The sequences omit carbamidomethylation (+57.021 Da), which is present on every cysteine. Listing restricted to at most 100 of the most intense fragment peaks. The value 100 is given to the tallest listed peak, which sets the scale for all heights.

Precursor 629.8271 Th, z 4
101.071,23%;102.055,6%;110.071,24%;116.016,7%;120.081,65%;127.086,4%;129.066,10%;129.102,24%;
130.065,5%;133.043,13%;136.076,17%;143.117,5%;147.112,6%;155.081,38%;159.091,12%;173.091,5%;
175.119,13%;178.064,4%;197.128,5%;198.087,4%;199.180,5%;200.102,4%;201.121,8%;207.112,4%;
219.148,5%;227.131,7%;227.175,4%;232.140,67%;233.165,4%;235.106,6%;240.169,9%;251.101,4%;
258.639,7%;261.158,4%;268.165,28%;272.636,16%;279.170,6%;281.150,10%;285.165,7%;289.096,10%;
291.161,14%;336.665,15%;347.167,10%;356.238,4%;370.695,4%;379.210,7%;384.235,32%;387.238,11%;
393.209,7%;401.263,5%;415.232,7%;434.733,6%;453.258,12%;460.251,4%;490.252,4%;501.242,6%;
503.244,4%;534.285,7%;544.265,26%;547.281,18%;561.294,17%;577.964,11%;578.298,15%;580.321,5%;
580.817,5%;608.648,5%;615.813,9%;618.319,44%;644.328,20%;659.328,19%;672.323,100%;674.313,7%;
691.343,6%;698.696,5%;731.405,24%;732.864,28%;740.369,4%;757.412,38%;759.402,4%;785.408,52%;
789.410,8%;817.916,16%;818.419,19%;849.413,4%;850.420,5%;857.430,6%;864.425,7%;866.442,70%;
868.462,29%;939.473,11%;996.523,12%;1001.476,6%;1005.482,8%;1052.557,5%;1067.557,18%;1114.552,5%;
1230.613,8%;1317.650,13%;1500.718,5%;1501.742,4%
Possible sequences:
* RQVCQLPGLFSYAQHIASIDGR 99%
Molecular formula: C110H174N34O32S | Species: Homo sapiens | Precursor neutral mass: 2515.279 Da
Assignments: 175.119 [y1], 232.140 [y2], 347.167 [y3], 460.251 [y4], 547.281 [y5], 618.319 [y6], 731.405 [y7], 868.462 [y8], 434.733 [y8++], 996.523 [y9], 1067.557 [y10], 534.285 [y10++], 1230.613 [y11], 615.813 [y11++], 1317.650 [y12], 659.328 [y12++], 732.864 [y13++], 789.410 [y14++], 817.916 [y15++], 866.442 [y16++], 577.964 [y16+++], 285.165 [b2], 384.235 [b3], 544.265 [b4], 272.636 [b4++], 672.323 [b5], 336.665 [b5++], 785.408 [b6], 393.209 [b6++], 939.473 [b8], 1052.557 [b9], 490.252 [y9-NH3++], 857.430 [y16-H2O++], 356.238 [a3], 644.328 [a5], 757.412 [a6], 127.086 [internal PG-CO], 155.081 [internal PG], 200.102 [internal AQ], 201.121 [internal SI], 207.112 [internal FS-CO], 233.165 [internal LF-CO], 235.106 [internal FS], 251.101 [internal SY], 261.158 [internal LF], 268.165 [internal LPG], 289.096 [internal CQ], 379.210 [internal QHI], 415.232 [internal PGLF], 101.071 [immonium Q], 110.071 [immonium H], 120.081 [immonium F], 133.043 [immonium C(cam)], 136.076 [immonium Y], 578.298 [y16+++ isotope], 818.419 [y15++ isotope]

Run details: Material from Homo sapiens was analysed. Peptides were fragmented with HCD.